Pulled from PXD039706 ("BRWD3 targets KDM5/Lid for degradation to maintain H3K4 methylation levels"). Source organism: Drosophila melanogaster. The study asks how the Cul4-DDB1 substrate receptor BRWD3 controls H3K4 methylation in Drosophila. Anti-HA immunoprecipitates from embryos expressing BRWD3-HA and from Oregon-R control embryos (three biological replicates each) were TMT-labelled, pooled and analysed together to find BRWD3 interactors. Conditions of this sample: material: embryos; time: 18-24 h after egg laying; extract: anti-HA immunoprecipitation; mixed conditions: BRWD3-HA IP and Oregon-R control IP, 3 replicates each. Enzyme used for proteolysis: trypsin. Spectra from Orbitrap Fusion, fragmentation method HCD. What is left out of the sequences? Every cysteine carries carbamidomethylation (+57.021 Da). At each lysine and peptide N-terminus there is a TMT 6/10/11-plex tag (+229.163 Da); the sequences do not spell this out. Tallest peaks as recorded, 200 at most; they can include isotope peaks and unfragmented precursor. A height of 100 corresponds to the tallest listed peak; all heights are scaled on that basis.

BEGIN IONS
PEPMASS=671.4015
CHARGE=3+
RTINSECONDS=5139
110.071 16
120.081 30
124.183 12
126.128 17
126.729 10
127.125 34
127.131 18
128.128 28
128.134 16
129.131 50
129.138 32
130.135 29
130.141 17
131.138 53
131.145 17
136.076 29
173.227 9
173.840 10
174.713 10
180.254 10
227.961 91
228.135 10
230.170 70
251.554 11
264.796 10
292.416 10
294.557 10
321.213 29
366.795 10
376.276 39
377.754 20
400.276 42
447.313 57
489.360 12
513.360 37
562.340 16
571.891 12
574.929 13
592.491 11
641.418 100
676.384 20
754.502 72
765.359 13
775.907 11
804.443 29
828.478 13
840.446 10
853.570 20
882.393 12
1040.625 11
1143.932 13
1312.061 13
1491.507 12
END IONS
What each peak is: 126.128 reporter | 127.125 reporter | 127.131 reporter | 128.128 reporter | 128.134 reporter | 129.131 reporter | 129.138 reporter | 130.135 reporter | 130.141 reporter | 131.138 reporter | 131.145 reporter | 228.135 internal VQ | 230.170 cleaved tag | 376.276 y1 | 400.276 b2 | 447.313 y2 | 513.360 b3 | 562.340 y3 | 641.418 b4 | 676.384 y4 | 754.502 b5 | 804.443 y5 | 853.570 b6
Likeliest peptide: AVIQLVQNIQNDAK (very high)
Theoretical neutral mass: 2011.1832 Da
Precursor error: -0.2 ppm
Explained intensity: 63%
Bond coverage: 10 of 13
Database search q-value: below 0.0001
Taxon: Drosophila melanogaster